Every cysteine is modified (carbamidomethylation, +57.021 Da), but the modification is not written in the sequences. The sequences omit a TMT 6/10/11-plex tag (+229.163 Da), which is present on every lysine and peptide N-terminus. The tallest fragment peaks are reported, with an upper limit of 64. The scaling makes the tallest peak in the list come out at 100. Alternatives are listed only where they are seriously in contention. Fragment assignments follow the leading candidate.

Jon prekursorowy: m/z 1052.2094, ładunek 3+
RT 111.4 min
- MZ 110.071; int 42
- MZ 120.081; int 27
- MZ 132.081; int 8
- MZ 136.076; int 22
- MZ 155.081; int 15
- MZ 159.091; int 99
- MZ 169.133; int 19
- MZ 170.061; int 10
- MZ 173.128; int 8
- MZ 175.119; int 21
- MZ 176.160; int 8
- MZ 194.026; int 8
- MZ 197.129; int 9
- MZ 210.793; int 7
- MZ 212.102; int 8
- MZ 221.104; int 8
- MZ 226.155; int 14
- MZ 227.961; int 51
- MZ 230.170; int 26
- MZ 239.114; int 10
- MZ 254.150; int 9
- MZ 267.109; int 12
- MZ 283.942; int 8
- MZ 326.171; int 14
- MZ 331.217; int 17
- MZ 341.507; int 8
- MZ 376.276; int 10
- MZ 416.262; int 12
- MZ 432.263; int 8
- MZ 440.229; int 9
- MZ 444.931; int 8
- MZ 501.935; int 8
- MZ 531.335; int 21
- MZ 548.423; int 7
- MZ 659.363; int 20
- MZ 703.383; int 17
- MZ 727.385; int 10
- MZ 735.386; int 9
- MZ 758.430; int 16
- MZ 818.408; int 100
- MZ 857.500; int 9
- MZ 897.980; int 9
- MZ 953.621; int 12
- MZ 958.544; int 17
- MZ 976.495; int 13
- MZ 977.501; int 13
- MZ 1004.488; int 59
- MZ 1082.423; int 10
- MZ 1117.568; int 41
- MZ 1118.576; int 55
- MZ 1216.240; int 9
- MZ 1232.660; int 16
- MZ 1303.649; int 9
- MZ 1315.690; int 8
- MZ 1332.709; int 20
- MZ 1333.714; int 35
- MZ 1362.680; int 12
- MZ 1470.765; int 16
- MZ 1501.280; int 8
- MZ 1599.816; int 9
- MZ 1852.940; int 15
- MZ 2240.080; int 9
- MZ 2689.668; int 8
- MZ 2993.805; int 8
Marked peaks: 175.119 y1 | 416.262 y4 | 659.363 y6 | 758.430 y7 | 857.500 y8 | 958.544 y9 | 1118.576 y10 | 1332.709 y12 | 735.386 y13²⁺ | 331.217 b1 | 432.263 b2 | 531.335 b3 | 703.383 b5 | 818.408 b6 | 1004.488 b7 | 1117.568 b8 | 1303.649 b9 | 1315.690 y12-NH3 | 976.495 a7 | 155.081 int GP | 169.133 int PV-CO | 197.129 int PV | 221.104 int HT-H2O | 239.114 int HT | 254.150 int GPV | 267.109 int EH | 326.171 int PVE | 440.229 int WGPV | 110.071 H immonium | 159.091 W immonium | 230.170 intact tag | 977.501 a7 13C
Proposed sequence: TTVGDDWIWGPVEHTLCTVVGWGAIR
Estimated confidence: 99%
Alternatives: none close
Modified residues: only the fixed ones | Formula: C141[13C]4H217N36[15N]O40S | Theoretical neutral mass: 3153.5909 Da | Backbone bonds with an ion: 17 of 25 | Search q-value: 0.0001 | From protein: Serine protease ndl (ndl, P98159) | Residues: 1260-1285 | Measured neutral mass: 3153.606 Da | Residues the ladder does not order: G4-D5, G10-E13, T15-L16, G21-W22, G23-I25

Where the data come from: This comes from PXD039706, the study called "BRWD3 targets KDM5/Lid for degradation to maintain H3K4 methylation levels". The sample was taken from Drosophila melanogaster. Sample conditions: material: embryos; time: 18-24 h after egg laying; extract: anti-HA immunoprecipitation; mixed conditions: BRWD3-HA IP and Oregon-R control IP, 3 replicates each. The digest was prepared with trypsin. Data were collected with HCD fragmentation on Orbitrap Fusion.